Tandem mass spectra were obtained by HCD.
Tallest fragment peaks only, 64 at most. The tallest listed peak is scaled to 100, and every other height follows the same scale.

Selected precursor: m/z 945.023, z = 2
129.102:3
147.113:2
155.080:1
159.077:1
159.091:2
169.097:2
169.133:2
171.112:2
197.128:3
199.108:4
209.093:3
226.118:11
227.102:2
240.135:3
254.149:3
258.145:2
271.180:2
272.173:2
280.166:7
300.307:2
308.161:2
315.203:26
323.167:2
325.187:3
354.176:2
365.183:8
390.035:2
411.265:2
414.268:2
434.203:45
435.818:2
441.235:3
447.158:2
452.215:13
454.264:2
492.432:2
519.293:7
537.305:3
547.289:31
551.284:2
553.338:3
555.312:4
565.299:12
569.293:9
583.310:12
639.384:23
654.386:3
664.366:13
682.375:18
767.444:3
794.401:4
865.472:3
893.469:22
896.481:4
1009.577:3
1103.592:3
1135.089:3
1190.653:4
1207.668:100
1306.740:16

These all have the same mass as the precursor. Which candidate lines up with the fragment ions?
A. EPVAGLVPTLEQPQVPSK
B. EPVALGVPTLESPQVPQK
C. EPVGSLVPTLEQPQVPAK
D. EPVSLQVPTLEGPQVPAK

C, peptide EPVGSLVPTLEQPQVPAK.

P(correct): 99%
Interpreted peaks:
y1-H2O	129.102
y1	147.113
internal PA	169.097
internal PV-CO	169.133
internal PV	197.128
a2	199.108
b2-H2O	209.093
internal QP	226.118
b2	227.102
internal GSL-H2O	240.135
internal PVG	254.149
internal GSL	258.145
b3-H2O	308.161
y3	315.203
internal PQV	325.187
internal QPQ	354.176
b4-H2O	365.183
y4	414.268
internal PTLE	441.235
b5-H2O	452.215
internal PVGSL	454.264
internal PVGSLV	553.338
a6	555.312
b6-H2O	565.299
internal PTLEQ	569.293
b6	583.310
y6	639.384
a7	654.386
b7-H2O	664.366
b7	682.375
y7	767.444
y8	896.481
y9	1009.577
y11-NH3	1190.653
y11	1207.668
y12	1306.740